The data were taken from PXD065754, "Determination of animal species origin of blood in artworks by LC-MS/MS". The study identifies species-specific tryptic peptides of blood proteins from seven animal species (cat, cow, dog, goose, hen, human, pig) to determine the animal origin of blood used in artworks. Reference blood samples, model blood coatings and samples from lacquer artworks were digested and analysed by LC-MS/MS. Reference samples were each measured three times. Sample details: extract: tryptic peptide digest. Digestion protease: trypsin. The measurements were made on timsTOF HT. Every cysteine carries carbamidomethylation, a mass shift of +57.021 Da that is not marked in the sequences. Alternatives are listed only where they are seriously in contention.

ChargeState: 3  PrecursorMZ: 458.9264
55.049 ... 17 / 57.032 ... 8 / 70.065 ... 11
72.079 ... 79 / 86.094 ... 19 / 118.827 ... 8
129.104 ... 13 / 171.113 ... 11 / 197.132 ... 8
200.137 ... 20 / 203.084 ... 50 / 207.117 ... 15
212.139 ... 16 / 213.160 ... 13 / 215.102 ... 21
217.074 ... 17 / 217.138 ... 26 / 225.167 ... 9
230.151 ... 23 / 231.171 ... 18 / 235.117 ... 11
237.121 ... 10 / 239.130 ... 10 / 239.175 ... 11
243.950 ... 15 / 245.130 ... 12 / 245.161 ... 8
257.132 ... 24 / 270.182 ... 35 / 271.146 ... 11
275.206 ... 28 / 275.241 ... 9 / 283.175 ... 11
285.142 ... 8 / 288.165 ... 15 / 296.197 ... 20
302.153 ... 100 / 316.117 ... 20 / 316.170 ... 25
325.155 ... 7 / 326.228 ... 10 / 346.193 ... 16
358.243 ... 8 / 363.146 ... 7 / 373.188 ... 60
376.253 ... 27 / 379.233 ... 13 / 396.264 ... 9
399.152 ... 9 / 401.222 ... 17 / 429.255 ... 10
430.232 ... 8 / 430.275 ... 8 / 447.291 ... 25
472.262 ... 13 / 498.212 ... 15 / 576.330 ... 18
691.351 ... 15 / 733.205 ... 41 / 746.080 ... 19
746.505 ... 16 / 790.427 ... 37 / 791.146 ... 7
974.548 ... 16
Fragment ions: 72.08 imm(V); 86.09 imm(L/I); 129.10 a2; 270.18 b3; 275.21 y2; 302.15 int(GLM); 316.17 int(LMA); 358.24 y3-H2O; 373.19 int(GLMA); 376.25 y3; 401.22 b4; 429.26 int(LMAI); 447.29 y4; 472.26 b5; 576.33 y5; 691.35 y6; 790.43 y7; 974.55 y9
Top candidate: VGLMAIVDEATKK
Confidence: confident
Not ruled out: none
Modified residues: none
Molecular formula: C60H107N15O19S
Calculated monoisotopic mass: 1373.7588 Da
Error: -1.1 ppm
Explained intensity: 45%
Bond coverage: 9 of 12
Precursor neutral mass: 1373.757 Da